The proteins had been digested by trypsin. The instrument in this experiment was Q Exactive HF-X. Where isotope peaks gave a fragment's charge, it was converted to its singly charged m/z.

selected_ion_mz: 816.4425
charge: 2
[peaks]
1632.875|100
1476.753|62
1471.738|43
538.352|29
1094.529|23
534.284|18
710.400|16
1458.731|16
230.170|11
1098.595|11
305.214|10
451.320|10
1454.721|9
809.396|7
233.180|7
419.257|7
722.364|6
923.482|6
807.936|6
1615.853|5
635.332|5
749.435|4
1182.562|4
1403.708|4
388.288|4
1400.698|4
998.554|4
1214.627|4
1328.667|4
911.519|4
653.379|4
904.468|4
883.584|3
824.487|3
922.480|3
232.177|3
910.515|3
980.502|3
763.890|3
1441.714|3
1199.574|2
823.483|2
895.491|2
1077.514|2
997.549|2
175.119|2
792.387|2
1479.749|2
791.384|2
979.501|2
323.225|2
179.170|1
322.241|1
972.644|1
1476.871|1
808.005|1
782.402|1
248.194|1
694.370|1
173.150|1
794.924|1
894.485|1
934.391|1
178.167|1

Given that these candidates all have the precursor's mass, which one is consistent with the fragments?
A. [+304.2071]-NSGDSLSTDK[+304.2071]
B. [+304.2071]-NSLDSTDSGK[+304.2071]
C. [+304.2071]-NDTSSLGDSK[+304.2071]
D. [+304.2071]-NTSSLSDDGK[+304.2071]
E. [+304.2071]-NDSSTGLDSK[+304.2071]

Candidate C: [+304.2071]-NDTSSLGDSK[+304.2071]. How many b and y ions does each candidate match? 2 for A, 4 for B, 16 for C, 4 for D and 10 for E.

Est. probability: 0.99
Fragment assignments: 305.214 is whole tag, 419.257 is b1, 451.320 is y1, 534.284 is b2, 538.352 is y2, 635.332 is b3, 653.379 is y3, 694.370 is a4, 710.400 is y4, 722.364 is b4, 791.384 is b5-H2O, 792.387 is b5-H2O M+1, 809.396 is b5, 823.483 is y5, 894.485 is a6, 904.468 is b6-H2O, 910.515 is y6, 922.480 is b6, 979.501 is b7, 997.549 is y7, 1094.529 is b8, 1098.595 is y8